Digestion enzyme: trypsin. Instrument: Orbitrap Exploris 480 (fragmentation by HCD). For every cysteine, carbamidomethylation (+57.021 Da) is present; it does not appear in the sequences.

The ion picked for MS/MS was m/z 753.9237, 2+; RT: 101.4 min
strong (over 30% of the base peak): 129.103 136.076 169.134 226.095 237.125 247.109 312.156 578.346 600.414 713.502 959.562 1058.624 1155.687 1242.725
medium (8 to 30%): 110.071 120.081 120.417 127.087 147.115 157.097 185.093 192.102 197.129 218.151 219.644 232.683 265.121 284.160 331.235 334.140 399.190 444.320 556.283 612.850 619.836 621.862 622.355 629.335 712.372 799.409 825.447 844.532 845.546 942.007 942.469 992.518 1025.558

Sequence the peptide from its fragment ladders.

Since the precursor at m/z 753.9237 has charge 2+, its neutral mass is 1505.833 Da.

y series, reading in from the C-terminus, initial value water plus a proton (19.018):
y1 147.115: +128.097 = K
y2 218.151: +71.036 = A
y3 331.235: +113.084 = L/I
y4 444.320: +113.085 = L/I
y? 600.414: +156.094 = maybe R, or G + V; order not shown
y? 713.502: +113.088 = L/I
y? 844.532: +131.030 = M
y? 959.562: +115.030 = D
y? 1058.624: +99.062 = V
y? 1155.687: +97.063 = P
y? 1242.725: +87.038 = S
Delta (MH+ - last y): 264.12 = maybe T + Y; order not shown

These singly charged ions give only part of the sequence: [264.12]SPVDML[156.094]LLAK. Any L could be I.

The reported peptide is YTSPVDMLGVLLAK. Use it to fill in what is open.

264.12 = YT (calculated 264.111)
156.094 = GV (calculated 156.090)
The peptide's calculated mass is 1505.816 Da.

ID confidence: high
Peak assignments:
959.562	y9+
136.076	imm. Y
247.109	b2-H2O+
129.103	y1-H2O+
1155.687	y11+
237.125	a2+
600.414	y6+
578.346	y11++
1242.725	y12+
713.502	y7+
169.134	int(PV-CO)
1058.624	y10+
312.156	int(PVD)
334.140	b3-H2O+
844.532	y8+
265.121	b2+
621.862	y12++
218.151	y2+
147.115	y1+
157.097	int(GV)
444.320	y4+
331.235	y3+
197.129	int(PV)
185.093	int(SP)
284.160	int(SPV)
612.850	y12-H2O++
399.190	int(SPVD)
556.283	int(PVDML)